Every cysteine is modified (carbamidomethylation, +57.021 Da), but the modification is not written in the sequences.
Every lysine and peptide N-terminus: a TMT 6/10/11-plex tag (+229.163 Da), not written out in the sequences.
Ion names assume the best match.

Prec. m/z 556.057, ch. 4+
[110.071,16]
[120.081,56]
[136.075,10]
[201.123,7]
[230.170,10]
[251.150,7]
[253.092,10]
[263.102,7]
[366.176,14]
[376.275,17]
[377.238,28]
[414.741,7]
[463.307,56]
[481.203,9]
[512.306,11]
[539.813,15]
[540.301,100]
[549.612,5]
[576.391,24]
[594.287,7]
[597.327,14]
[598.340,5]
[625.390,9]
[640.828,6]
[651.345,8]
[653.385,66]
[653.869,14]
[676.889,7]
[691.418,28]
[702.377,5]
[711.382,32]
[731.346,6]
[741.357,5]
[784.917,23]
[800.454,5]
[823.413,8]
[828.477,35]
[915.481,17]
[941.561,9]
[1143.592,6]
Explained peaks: H immonium = 110.07, F immonium = 120.08, Y immonium = 136.08, internal-LS = 201.12, tag ion = 230.17, internal-HL = 251.15, internal-DH = 253.09, internal-FD = 263.10, internal-LDH = 366.18, y1+ = 376.28, b1+ = 377.24, y5++ = 414.74, y2+ = 463.31, internal-DLDH = 481.20, a2+ = 512.31, y7++ = 539.81, b2+ = 540.30, y3+ = 576.39, y8++ = 597.33, a3+ = 625.39, b8++ = 640.83, b3+ = 653.39, y9++ = 653.87, y4+ = 691.42, y10-H2O++ = 702.38, y10++ = 711.38, y11++ = 784.92, b4+ = 800.45, b11++ = 823.41, y5+ = 828.48, b5+ = 915.48, y6+ = 941.56, b7+ = 1143.59
Sequences that fit:
- FYIFDLDHLHDLSK - high
Theoretical neutral mass: 2220.1985 Da
Protein: C-8 sterol isomerase (CTHT_0062240, G0SE32)
Species: Chaetomium thermophilum
Measured neutral mass: 2220.199 Da
Order taken from the database: none

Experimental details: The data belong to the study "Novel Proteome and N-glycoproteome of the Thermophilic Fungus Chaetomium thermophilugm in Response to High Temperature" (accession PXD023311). In terms of species, the sample is from Thermochaetoides thermophila. Sample conditions: strain: CGMCC 3.17990; material: mycelium; medium: CCM medium; time: 3 days growth; temperature: 30, 50 and 55 °C mixed in one TMT set; fraction: 11. The protease here was trypsin. Fragmentation: HCD; instrument: Q Exactive Plus.